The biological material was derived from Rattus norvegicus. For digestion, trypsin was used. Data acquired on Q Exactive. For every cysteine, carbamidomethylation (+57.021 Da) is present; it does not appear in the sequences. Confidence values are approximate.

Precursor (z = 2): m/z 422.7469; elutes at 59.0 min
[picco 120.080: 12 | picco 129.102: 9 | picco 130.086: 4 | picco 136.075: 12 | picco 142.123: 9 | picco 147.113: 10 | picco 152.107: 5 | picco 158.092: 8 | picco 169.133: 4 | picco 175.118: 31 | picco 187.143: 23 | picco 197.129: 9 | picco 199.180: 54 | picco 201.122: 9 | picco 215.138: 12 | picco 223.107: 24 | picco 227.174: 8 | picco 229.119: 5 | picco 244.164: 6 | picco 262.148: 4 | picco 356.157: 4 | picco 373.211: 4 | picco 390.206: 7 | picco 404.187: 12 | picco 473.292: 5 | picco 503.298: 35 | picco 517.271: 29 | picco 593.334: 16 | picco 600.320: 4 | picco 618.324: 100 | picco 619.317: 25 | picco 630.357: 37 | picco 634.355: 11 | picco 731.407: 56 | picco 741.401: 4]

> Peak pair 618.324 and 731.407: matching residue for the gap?
The match is leucine or isoleucine (L/I): gap 113.083, residue mass 113.084.

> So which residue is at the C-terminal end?
That is arginine (R).

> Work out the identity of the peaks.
{"175.12": "y1 +R", "262.15": "y2 +S", "390.21": "y3 +Q", "503.30": "y4 +L", "618.32": "y5 +D", "731.41": "y6 +L", "227.17": "b2 +LL", "158.09": "y1-NH3", "600.32": "y5-H2O", "199.18": "a2", "201.12": "int LD-CO", "229.12": "int LD"}

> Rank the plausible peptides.
1. LLDLQSR (0.98)

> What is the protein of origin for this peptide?
Protein Niban 1 (Niban1, Q9ESN0), residues 419 to 425.

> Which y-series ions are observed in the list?
y1, y2, y3, y4, y5 and y6.